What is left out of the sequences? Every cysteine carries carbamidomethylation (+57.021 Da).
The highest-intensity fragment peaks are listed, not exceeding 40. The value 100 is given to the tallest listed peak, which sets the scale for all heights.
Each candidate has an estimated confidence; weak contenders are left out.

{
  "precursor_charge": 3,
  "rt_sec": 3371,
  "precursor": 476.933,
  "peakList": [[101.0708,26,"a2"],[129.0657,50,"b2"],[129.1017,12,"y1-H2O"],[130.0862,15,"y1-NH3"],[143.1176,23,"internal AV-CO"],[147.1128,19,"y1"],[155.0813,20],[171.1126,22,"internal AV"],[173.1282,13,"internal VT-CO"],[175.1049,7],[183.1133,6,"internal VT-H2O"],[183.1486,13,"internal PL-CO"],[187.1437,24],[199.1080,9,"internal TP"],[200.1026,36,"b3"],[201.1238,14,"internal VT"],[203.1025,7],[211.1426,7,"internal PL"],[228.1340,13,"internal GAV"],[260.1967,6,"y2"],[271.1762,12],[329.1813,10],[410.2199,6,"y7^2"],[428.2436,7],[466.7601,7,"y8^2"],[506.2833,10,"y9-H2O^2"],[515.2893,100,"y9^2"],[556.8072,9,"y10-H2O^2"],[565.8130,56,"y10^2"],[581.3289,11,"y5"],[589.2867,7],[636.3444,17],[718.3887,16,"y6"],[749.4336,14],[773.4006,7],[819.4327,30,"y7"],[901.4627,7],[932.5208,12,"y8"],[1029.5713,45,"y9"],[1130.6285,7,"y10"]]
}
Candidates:
1. AGAVTPLTHSSFLK (secure)
Elemental formula: C65H105N17O19
Theoretical neutral mass: 1427.7773 Da
Matched intensity: 81%
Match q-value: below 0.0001
Precursor neutral mass: 1427.777 Da
Another precursor seems to contribute: TLNSLQALYGHGR, 3+, precursor 477.26. Ions: b3 at 329.18; y5 at 589.29; y7 at 773.40; y8 at 901.46

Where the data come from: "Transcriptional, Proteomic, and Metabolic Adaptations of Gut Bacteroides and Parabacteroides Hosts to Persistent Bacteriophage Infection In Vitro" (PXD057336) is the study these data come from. Enzyme: trypsin. Acquisition: HCD on Orbitrap Exploris 480.